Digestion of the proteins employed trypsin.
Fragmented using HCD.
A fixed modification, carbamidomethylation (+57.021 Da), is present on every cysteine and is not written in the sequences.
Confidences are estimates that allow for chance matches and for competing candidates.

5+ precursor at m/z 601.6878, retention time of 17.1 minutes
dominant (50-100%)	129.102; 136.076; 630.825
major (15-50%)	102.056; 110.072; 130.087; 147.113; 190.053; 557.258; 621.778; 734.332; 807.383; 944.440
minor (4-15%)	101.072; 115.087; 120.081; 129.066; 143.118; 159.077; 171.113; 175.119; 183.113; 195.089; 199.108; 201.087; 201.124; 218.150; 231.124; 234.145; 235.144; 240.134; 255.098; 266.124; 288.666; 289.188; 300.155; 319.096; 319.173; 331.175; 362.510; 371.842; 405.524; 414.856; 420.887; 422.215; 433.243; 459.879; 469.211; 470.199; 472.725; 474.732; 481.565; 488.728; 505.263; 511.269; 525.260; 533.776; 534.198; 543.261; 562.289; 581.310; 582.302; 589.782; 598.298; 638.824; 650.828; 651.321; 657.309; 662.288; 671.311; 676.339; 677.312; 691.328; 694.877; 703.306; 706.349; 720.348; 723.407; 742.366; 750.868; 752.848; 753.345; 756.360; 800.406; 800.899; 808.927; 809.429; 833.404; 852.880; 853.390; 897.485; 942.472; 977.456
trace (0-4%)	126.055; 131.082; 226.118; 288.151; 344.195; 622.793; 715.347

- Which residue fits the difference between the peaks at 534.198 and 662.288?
  Observed 128.090, residue mass 128.095, matched to lysine (K).

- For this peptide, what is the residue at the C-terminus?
  Lysine (K)

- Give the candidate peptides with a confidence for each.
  {"DRM(ox)DKSAVGHEYVAEVEKHSSQTDAAK": "99%"}

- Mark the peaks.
  101.072: immonium Q
102.056: immonium E
110.072: immonium H
129.102: y1-H2O+
130.087: y1-NH3+
136.076: immonium Y
147.113: y1+
201.087: b3-H2O++
201.124: y2-NH3+
218.150: y2+
289.188: y3+
300.155: internal VAE
371.842: b10+++
414.856: b11+++
469.211: b12+++
470.199: b4-CH4SO+
472.725: y9++
488.728: b9++
505.263: y5+
534.198: b4+
557.258: b10++
598.298: b5-CH4SO+
621.778: b11++
650.828: y12++
662.288: b5+
703.306: b12++
706.349: y13-H2O++
715.347: y13++
720.348: y7+
750.868: y14++
752.848: b13++
753.345: b13++ isotope
756.360: b7-CH4SO+
800.406: y15++
807.383: y8+
852.880: b15++
853.390: b15++ isotope
944.440: y9+